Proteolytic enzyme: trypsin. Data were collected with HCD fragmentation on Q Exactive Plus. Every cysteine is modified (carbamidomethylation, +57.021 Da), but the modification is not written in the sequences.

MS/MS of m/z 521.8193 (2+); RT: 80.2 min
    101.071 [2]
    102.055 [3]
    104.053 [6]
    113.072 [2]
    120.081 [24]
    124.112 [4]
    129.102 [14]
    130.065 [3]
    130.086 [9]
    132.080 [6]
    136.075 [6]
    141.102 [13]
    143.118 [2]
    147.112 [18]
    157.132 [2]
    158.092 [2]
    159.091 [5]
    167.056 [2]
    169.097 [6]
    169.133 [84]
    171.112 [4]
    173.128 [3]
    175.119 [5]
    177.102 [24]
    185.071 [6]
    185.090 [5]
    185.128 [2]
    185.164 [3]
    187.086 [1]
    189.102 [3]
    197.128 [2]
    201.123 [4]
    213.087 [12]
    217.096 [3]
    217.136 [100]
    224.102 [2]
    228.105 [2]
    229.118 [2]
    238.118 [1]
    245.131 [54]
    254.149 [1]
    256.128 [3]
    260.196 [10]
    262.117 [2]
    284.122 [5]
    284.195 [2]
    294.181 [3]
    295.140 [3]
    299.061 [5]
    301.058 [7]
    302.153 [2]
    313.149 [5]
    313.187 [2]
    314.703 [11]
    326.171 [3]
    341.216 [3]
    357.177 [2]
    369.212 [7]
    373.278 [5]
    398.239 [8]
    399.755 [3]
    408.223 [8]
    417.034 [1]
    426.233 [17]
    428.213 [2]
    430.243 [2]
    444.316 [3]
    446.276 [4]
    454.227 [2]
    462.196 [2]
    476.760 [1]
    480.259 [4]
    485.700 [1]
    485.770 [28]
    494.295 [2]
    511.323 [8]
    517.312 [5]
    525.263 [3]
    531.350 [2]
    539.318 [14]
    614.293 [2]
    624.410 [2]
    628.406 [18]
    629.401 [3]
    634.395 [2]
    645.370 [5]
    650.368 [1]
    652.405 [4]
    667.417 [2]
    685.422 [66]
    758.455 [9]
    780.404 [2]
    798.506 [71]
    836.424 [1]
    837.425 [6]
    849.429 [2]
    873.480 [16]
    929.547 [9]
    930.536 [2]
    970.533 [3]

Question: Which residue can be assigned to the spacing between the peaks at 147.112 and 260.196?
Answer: Observed difference: 113.084. Matching residue: leucine or isoleucine (L/I). Residue mass: 113.084.

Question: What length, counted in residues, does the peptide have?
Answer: Residue count: 10.

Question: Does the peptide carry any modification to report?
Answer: None to report.

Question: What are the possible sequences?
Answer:
- LMIGPSAILK | high

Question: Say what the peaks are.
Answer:
104.053  Imm-M
129.102  y1-H2O
130.086  y1-NH3
143.118  internal IG-CO
147.112  y1
157.132  internal AI-CO
171.112  internal IG
185.090  internal PS
185.128  internal AI
217.136  a2
238.118  internal PSA-H2O
245.131  b2
256.128  internal PSA
260.196  y2
302.153  internal MIG
313.149  internal GPSA
314.703  y6 2+
369.212  internal PSAI
373.278  y3
399.755  y8 2+
444.316  y4
531.350  y5
628.406  y6
667.417  y7-H2O
685.422  y7
798.506  y8
929.547  y9

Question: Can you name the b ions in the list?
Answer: b2.

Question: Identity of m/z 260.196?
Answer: Ion: y2. m/z: 260.196. Corresponds to the last 2 residues (LK), charge 1+.